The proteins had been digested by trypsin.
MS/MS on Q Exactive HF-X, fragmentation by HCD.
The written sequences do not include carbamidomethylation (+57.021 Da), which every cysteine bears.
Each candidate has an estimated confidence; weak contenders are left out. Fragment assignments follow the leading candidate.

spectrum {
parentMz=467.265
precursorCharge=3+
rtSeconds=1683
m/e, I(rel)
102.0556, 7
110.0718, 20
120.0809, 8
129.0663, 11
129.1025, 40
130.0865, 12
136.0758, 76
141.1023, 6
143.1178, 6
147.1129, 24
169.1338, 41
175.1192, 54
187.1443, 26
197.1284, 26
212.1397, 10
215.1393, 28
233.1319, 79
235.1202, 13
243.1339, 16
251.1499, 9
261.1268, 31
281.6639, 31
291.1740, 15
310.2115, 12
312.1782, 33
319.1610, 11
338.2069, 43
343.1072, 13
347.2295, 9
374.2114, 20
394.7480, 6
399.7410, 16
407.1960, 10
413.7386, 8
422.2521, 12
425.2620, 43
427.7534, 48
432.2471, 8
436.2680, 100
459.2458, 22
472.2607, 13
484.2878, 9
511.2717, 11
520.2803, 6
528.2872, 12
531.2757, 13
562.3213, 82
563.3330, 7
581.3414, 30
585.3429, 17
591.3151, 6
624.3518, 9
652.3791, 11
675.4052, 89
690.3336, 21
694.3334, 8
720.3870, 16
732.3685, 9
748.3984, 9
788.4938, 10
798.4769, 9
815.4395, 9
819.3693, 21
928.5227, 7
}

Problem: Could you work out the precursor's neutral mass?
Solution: Applying (m/z − 1.00728) × 3 yields 1398.773 Da.

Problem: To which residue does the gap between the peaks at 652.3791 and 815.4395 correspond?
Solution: The gap equals 163.0604 and corresponds to tyrosine (Y), which has a residue mass of 163.0633.

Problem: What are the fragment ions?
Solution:
110.07,H immonium
129.10,y1-H2O
130.09,y1-NH3
136.08,Y immonium
147.11,y1
212.14,b2-CH4SO
291.17,y5^2
347.23,y3
472.26,b4
484.29,y4
563.33,y5-H2O
581.34,y5
585.34,b5
652.38,y6
748.40,b6
815.44,y7
928.52,y8

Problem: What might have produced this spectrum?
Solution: KM(+15.99)PVLYAPHTVK
Match confidence: 0.99
Could also be: -

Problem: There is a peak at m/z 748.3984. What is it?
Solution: m/z 748.3984 represents b6, namely the first 6 residues (KMPVLY), charge 1+.

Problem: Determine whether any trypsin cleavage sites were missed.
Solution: 1 missed: after K1.

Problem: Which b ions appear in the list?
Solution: b4, b5 and b6.